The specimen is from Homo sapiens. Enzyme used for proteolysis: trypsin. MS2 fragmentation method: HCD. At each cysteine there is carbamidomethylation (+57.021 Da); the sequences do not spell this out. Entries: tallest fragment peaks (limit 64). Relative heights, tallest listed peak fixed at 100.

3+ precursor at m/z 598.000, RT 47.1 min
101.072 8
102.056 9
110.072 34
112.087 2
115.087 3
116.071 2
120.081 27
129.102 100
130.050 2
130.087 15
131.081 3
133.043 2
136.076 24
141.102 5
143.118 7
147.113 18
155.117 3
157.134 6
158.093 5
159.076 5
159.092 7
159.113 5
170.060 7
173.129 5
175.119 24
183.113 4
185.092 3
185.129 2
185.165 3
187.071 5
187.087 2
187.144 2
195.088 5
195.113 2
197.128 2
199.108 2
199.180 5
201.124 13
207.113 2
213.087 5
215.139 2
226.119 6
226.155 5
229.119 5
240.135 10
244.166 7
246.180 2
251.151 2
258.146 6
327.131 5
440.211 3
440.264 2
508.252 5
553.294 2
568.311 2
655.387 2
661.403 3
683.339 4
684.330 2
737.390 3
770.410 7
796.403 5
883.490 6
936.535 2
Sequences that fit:
* DIKPDNLLLDSKGHVK | 0.90
Modified residues: none | Elemental formula: C79H134N22O25 | Calculated monoisotopic mass: 1790.9890 Da | Cleavages seen: 8 of 15 | From protein: Serine/threonine-protein kinase 38 (STK38, Q15208) | Location: 212-227 | Taxon: Homo sapiens | Neutral mass: 1790.978 Da | Order taken from the database: D1-I2, K3-N6, S11-K12, G13-H14
Marked peaks: 147.113 -> y_1+ | 246.180 -> y_2+ | 440.264 -> y_4+ | 655.387 -> y_6+ | 770.410 -> y_7+ | 883.490 -> y_8+ | 229.119 -> b_2+ | 683.339 -> b_6+ | 129.102 -> y_1-H2O+ | 130.087 -> y_1-NH3+ | 201.124 -> a_2+ | 327.131 -> PDN internal | 440.211 -> PDNL internal | 553.294 -> PDNLL internal | 110.072 -> immonium H